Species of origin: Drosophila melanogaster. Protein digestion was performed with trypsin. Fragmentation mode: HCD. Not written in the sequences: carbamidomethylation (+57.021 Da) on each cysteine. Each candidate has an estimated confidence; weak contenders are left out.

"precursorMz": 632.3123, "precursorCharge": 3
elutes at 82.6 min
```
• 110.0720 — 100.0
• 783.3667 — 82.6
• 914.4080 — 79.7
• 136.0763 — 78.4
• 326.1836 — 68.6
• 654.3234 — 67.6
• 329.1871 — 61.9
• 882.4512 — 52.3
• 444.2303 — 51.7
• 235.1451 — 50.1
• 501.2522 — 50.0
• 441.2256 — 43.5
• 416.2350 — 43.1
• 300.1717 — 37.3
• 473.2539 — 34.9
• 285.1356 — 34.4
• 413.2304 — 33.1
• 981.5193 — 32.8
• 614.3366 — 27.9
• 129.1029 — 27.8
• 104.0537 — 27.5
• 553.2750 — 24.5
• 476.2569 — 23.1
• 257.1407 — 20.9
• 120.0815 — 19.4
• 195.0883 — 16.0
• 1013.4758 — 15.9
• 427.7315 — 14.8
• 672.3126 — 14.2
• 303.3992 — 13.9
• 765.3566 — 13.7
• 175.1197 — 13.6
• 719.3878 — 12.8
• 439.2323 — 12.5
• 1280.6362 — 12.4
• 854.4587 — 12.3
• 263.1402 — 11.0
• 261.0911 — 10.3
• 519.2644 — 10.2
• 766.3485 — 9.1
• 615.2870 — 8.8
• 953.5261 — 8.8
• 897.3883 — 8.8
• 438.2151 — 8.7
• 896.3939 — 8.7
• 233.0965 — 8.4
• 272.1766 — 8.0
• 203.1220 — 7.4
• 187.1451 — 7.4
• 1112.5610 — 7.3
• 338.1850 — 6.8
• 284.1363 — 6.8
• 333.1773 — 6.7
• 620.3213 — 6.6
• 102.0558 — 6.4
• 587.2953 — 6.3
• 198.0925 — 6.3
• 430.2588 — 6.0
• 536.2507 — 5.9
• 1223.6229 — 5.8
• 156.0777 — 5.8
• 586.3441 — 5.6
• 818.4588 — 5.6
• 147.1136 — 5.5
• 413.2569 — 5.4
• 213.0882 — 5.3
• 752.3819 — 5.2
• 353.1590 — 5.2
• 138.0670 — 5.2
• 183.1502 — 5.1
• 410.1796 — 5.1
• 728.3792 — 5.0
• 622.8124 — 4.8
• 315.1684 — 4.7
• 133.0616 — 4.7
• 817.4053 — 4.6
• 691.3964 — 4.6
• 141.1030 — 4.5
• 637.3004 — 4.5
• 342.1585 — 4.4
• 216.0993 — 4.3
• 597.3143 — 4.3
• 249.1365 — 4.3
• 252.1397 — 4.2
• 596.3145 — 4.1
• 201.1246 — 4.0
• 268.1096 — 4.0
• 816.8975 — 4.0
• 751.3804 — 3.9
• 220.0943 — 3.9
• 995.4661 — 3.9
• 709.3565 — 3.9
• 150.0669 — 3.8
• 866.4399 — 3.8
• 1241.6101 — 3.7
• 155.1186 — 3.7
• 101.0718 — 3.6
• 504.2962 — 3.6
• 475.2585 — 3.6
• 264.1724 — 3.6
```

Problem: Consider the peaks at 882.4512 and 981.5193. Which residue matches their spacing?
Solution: The gap comes to 99.0681. The residue that fits is valine (V), residue mass 99.0684.

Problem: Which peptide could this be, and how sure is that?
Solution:
- YVNTHGPLVMETNTYR (0.99)

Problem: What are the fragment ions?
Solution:
175.1197,y1 +R
338.1850,y2 +Y
439.2323,y3 +T
553.2750,y4 +N
654.3234,y5 +T
783.3667,y6 +E
914.4080,y7 +M
1013.4758,y8 +V
1223.6229,y10 +PL
1280.6362,y11 +G
709.3565,y12^2 +H
816.8975,y14^2 +NT
866.4399,y15^2 +V
263.1402,b2 +YV
615.2870,b5 +NTH
672.3126,b6 +G
882.4512,b8 +PL
981.5193,b9 +V
1112.5610,b10 +M
1241.6101,b11 +E
536.2507,y4-17
637.3004,y5-17
765.3566,y6-18
896.3939,y7-18
897.3883,y7-17
995.4661,y8-18
235.1451,a2
587.2953,a5
854.4587,a8
953.5261,a9
195.0883,internal HG
216.0993,internal NT
233.0965,internal ME-28
261.0911,internal ME
315.1684,internal VNT
353.1590,internal NTH
410.1796,internal NTHG
102.0558,imm(E)
104.0537,imm(M)
110.0720,imm(H)
136.0763,imm(Y)
817.4053,y14^2 isotope